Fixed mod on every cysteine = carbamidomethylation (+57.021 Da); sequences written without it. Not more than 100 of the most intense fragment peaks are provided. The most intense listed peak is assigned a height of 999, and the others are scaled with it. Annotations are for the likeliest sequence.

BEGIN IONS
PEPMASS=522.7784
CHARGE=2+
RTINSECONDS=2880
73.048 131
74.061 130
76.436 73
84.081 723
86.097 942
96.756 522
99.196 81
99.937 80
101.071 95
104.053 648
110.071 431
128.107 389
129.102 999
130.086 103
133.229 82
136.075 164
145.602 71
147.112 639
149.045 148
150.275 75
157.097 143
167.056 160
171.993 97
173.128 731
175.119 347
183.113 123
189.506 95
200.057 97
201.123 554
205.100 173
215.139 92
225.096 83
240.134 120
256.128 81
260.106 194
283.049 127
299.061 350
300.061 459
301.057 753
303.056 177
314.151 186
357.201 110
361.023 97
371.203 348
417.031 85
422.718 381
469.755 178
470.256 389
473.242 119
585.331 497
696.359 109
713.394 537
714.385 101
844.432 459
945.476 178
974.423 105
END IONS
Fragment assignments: y1 +K (147.112), y3 +SH (371.203), y5 +TI (585.331), y6 +Q (713.394), y6 2+ (357.201), y7 +M (844.432), y7 2+ (422.718), y8 +T (945.476), y8 2+ (473.242), b2 +VT (201.123), y1-H2O (129.102), y1-NH3 (130.086), y6-NH3 (696.359), b2-H2O (183.113), b3-H2O (314.151), a2 (173.128), TI internal (215.139), SH internal (225.096), MQ internal (260.106), immonium T (74.061), immonium K-NH3 (84.081), immonium L/I (86.097), immonium Q (101.071), immonium M (104.053), immonium H (110.071)
Match: VTMQTISHK - almost certain
Modified residues: none; Molecular formula: C44H77N13O14S; Calculated mass: 1043.5434 Da; Error: -1.1 ppm; Backbone bonds with an ion: 6 of 8; Protein match: Propionyl-CoA carboxylase alpha chain, mitochondrial (TRIADDRAFT_49717, B3RM07); Location: 578-586; Measured neutral mass: 1043.542 Da; Order not fixed by the main ion series: T5-I6, S7-H8

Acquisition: Species sampled: Trichoplax sp. H2. Recorded for this sample: material: whole animals. The digestion used trypsin. The fragmentation method was HCD, and the measurements were made on Q Exactive.